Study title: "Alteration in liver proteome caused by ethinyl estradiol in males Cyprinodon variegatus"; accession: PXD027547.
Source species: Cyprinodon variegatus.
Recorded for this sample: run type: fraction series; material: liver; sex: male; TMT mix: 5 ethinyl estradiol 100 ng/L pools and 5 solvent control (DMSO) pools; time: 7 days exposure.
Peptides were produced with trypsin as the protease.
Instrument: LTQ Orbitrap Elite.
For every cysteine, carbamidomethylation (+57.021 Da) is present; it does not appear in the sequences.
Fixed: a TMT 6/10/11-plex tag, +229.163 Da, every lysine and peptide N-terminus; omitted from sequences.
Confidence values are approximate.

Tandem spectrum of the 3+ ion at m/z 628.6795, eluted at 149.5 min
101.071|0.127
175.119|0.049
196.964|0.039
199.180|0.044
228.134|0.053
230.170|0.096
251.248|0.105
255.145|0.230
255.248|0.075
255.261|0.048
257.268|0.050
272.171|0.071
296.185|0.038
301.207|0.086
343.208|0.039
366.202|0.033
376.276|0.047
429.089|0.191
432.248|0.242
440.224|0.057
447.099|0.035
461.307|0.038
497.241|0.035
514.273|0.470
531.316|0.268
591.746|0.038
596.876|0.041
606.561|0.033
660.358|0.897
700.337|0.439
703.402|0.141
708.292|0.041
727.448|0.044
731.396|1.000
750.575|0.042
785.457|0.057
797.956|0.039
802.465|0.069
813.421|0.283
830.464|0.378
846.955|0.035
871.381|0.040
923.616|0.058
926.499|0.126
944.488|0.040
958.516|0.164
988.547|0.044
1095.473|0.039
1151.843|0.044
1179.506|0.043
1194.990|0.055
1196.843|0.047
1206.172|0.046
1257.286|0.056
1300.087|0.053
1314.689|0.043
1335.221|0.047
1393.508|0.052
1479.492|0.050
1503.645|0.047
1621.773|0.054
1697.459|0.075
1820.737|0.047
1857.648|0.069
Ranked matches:
1. AMVEAVQLIADGNAPR (secure, 99%)
Modifications: only the fixed ones
Molecular formula: C78[13C]4H139N22[15N]O25S
Calculated monoisotopic mass: 1883.0138 Da
Matched intensity: 71%
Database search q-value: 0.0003
Observed mass: 1883.017 Da
Peak labels: immonium Q = 101.071 | y1 = 175.119 | int VQ = 228.134 | whole tag = 230.170 | y2-NH3 = 255.145 | y2 = 272.171 | b1 = 301.207 | y3 = 343.208 | b2 = 432.248 | y4-NH3 = 440.224 | y5 = 514.273 | b3 = 531.316 | b4 = 660.358 | y7 = 700.337 | a5 = 703.402 | b5 = 731.396 | a6 = 802.465 | y8 = 813.421 | b6 = 830.464 | y9 = 926.499 | b7 = 958.516